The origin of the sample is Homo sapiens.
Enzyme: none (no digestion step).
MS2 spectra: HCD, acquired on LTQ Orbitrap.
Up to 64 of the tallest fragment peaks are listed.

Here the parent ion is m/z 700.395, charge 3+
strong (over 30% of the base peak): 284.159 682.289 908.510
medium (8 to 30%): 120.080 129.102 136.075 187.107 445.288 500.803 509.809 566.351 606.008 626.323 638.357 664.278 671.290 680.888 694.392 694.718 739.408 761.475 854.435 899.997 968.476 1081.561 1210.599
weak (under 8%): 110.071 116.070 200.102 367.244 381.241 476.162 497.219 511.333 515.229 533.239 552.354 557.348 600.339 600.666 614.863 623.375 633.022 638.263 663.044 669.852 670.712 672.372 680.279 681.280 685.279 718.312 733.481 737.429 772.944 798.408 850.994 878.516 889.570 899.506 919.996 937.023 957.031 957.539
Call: [Acetyl]-ALKRIHKELNDLARDPPA
Certainty: 0.99
Modifications: acetylation on the N-terminus
Chemical formula: C92H155N29O27
Calculated mass: 2098.1647 Da
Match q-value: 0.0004
Protein match: Ubiquitin-conjugating enzyme E2 D2 (UBE2D2, P62837)
Protein's organism: Homo sapiens
Order taken from the database: A1-L2, K3-R4, I5-H6, P17-A18
Fragment annotation: y2 187.107, y3 284.159, y6 626.323, y7 739.408, y8 854.435, y9 968.476, y10 1081.561, y11 1210.599, y12++ 669.852, y16++ 937.023, b4 511.333, b6 761.475, b6++ 381.241, b7 889.570, b7++ 445.288, b8++ 509.809, b9++ 566.351, b10++ 623.375, b11++ 680.888, b12++ 737.429, b13++ 772.944, b14++ 850.994, b15++ 908.510, b16++ 957.031, b8-H2O++ 500.803, b9-H2O++ 557.348, b10-NH3++ 614.863, b11-NH3++ 672.372, b15-H2O++ 899.506, b15-NH3++ 899.997, a6 733.481, parent-H2O+++ 694.392, parent-NH3+++ 694.718, immonium H 110.071, b16++ iso1 957.539